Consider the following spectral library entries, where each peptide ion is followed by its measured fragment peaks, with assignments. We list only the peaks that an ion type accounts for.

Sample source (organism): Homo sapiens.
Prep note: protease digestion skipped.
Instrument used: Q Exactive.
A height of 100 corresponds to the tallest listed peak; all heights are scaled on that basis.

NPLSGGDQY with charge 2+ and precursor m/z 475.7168
136.076 97 immonium Y
182.081 100 y1
212.103 33 b2
293.113 46 y2-NH3
307.176 23 b3-H2O
308.160 50 b3-NH3
325.187 75 b3
412.220 35 b4
509.236 20 b6-NH3
526.262 28 b6
527.248 22 int PLSGGD
641.289 58 b7
769.347 15 b8
Chance of being right: 99%

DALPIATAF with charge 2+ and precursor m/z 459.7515
159.076 27 a2
166.086 100 y1
187.071 39 b2
237.123 31 y2
282.181 58 int ALP
300.156 15 b3
383.230 19 int PIAT
397.208 14 b4
510.294 7 b5
581.333 5 b6
601.332 8 y6-H2O
619.344 13 y6
664.369 6 b7-H2O
682.382 4 b7
Chance of being right: 99%

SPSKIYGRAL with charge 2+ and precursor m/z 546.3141
157.100 7 a2
185.093 6 b2
198.124 1 int SK-H2O
203.139 1 y2
216.134 4 int SK
254.113 2 b3-H2O
272.124 3 b3
313.186 3 int PSK
400.219 5 b4
416.261 6 y4
485.308 1 a5
495.293 3 b5-H2O
513.303 6 b5
579.325 33 y5
676.370 1 b6
692.407 41 y6
820.504 20 y7
907.535 31 y8
960.529 3 b9
986.571 2 y9-H2O
1004.588 16 y9
1091.623 100 parent
Chance of being right: 99%

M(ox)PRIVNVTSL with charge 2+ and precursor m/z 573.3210
132.102 12 y1
171.076 7 int TS-H2O
189.087 10 int TS
201.123 5 y2-H2O
219.134 32 y2
320.181 4 y3
613.348 14 b5
727.391 100 b6
762.461 7 b7-CH4SO
798.465 40 a7
826.462 62 b7
863.513 9 b8-CH4SO
899.513 12 a8
909.496 32 b8-H2O
927.504 56 b8
996.528 17 b9-H2O
1014.538 10 b9
Chance of being right: 99%

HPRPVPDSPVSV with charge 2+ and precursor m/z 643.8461
169.133 5 int PV-CO
197.128 9 int PV
205.118 24 y2
235.119 5 b2
284.160 7 int SPV
373.212 5 b3-H2O
401.240 12 y4
443.728 28 b8 2+
488.272 5 b4
587.341 20 b5
662.356 14 int PRPVPD
700.350 7 y7
799.419 23 b7
868.442 68 b8-H2O
886.450 50 b8
955.510 15 a9
965.494 34 b9-H2O
983.503 75 b9
1054.581 47 a10
1064.557 8 b10-H2O
1082.567 100 b10
1149.628 30 y11
1169.604 40 b11
Chance of being right: 99%